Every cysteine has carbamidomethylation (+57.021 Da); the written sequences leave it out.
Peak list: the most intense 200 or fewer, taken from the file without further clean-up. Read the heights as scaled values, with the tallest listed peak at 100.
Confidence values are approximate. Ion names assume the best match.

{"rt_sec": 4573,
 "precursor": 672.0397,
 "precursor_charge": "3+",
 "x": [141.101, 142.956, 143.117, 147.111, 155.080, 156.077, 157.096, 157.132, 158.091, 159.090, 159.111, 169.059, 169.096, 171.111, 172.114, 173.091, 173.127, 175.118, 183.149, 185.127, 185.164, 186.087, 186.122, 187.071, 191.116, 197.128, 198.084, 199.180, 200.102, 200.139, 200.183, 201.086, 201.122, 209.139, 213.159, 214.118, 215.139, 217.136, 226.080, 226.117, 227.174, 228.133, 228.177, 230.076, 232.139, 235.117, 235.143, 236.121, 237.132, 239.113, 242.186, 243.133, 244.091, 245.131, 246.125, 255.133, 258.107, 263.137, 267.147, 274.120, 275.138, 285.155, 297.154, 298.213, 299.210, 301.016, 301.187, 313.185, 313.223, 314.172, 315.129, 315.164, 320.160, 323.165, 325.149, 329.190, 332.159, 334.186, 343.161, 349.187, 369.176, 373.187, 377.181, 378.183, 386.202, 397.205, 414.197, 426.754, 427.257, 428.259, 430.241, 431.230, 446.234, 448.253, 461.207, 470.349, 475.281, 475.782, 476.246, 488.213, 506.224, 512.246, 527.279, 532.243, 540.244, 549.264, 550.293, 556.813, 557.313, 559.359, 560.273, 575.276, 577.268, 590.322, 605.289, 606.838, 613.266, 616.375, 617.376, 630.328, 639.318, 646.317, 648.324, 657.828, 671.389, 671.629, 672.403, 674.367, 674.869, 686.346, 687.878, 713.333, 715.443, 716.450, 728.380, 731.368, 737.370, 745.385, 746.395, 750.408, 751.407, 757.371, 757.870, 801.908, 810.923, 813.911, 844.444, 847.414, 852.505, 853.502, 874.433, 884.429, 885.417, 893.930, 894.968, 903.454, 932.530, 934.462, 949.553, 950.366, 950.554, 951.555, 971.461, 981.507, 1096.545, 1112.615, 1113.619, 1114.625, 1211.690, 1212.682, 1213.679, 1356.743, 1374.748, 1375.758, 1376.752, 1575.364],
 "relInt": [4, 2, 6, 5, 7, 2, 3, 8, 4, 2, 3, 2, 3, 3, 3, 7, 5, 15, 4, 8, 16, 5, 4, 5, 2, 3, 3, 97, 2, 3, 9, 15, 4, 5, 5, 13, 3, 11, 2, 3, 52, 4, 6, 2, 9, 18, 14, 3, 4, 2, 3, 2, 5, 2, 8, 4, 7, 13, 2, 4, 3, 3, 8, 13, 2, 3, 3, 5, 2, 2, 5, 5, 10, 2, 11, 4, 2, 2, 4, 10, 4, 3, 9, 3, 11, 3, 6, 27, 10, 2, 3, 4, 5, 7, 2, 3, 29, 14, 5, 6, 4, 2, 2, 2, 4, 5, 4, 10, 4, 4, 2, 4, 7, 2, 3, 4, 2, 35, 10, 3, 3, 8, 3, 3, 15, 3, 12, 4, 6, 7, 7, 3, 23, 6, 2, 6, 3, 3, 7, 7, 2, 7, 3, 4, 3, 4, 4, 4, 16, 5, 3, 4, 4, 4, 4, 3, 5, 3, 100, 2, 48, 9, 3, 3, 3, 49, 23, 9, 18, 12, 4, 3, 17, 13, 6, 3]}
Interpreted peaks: 175.12 y(1), 559.36 y(5), 616.38 y(6), 715.44 y(7), 852.51 y(8), 426.75 y(8)^2, 949.55 y(9), 475.28 y(9)^2, 1112.62 y(10), 556.81 y(10)^2, 1211.69 y(11), 1374.75 y(12), 687.88 y(12)^2, 227.17 b(2), 298.21 b(3), 728.38 b(14)^2, 158.09 y(1)-NH3, 186.12 y(3)-H2O^2, 932.53 y(9)-NH3, 1356.74 y(12)-H2O, 199.18 a(2), 143.12 GL-CO internal, 157.10 GV internal, 157.13 LA-CO internal, 169.06 EG-H2O internal, 171.11 GL internal, 173.09 AE-CO internal, 185.13 LA internal, 187.07 EG internal, 197.13 LT-H2O internal, 201.09 AE internal, 209.14 HV-CO internal, 214.12 GGV internal, 215.14 LT internal, 226.08 EGG-H2O internal, 228.13 GGL internal, 235.12 PH internal, 235.14 VY-CO internal, 237.13 HV internal, 244.09 EGG internal, 258.11 AEG internal, 263.14 VY internal, 314.17 LAE internal, 315.13 AEGG internal, 320.16 GVY internal, 334.19 PHV internal, 343.16 EGGV internal, 377.18 GGVY internal, 200.18 a(2) isotope, 228.18 b(2) isotope, 236.12 PH internal isotope, 378.18 GGVY internal isotope, 427.26 y(8)^2 isotope, 475.78 y(9)^2 isotope, 557.31 y(10)^2 isotope, 617.38 y(6) isotope, 716.45 y(7) isotope, 853.50 y(8) isotope, 950.55 y(9) isotope, 951.56 y(9) 2nd isotope, 1113.62 y(10) isotope, 1114.63 y(10) 2nd isotope, 1375.76 y(12) isotope, 1376.75 y(12) 2nd isotope
Ranked matches:
#1 LLAEGGVYVYPHVGGLLTR, 0.99
Elemental formula: C94H148N24O25; Calculated mass: 2013.1047 Da; Mass error: -3.7 ppm; Intensity explained: 64%; Cleavages seen: 11 of 18; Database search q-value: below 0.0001; Organism: Nitrospira moscoviensis; Order not shown by the fragments: E4-V7, G15-T18

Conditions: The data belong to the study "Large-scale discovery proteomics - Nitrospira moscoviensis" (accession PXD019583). The biological source of the sample is Nitrospira moscoviensis. Recorded for this sample: run type: fraction series; strain: M-1; genome: NZ_CP011801.1; material: cells; medium: NOB mineral salts medium with nitrite; setting: membrane bioreactor, steady state; extract: soluble protein fraction, high pH reversed-phase fractionated; fraction: high pH fraction 6. The protease here was trypsin. For these measurements the instrument was Q Exactive.